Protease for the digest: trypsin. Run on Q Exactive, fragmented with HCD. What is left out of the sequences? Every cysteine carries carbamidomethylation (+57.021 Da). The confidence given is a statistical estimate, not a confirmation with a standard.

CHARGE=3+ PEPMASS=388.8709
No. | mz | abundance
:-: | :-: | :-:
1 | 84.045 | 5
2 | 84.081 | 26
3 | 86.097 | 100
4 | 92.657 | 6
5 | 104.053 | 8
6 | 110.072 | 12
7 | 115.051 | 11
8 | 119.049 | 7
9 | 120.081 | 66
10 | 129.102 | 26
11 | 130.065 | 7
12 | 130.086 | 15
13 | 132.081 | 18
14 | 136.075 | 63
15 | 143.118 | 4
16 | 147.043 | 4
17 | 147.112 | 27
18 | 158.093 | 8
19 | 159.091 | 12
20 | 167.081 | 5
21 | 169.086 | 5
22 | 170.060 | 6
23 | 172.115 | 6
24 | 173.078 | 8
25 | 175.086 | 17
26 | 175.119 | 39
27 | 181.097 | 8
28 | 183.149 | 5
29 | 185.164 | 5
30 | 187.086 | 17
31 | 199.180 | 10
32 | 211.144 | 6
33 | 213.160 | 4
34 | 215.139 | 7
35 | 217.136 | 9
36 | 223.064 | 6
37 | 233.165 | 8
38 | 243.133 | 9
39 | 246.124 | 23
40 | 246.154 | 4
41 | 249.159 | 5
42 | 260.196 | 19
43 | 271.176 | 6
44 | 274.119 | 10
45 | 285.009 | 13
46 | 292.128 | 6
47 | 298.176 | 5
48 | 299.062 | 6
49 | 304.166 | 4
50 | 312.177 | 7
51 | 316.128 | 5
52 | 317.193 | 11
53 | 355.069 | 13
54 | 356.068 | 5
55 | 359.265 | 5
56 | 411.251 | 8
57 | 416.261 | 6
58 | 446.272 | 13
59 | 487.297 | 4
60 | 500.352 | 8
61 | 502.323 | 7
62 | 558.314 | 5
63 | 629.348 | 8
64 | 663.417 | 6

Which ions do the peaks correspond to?
| m/z | ion |
|---|---|
| 84.05 | immonium Q-17 |
| 86.10 | immonium L/I |
| 104.05 | immonium M |
| 110.07 | immonium H |
| 120.08 | immonium F |
| 136.08 | immonium Y |
| 158.09 | y1-17 |
| 175.12 | y1 |
| 274.12 | b2-18 |
| 292.13 | b2 |
| 312.18 | y2 |
| 558.31 | y4 |
| 629.35 | y5 |

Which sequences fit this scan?
#1 YQMLAFVHR | secure

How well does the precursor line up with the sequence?
The m/z should be 388.8709 in theory, so the error is -0.1 ppm.

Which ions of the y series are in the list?
y1, y2, y4 and y5.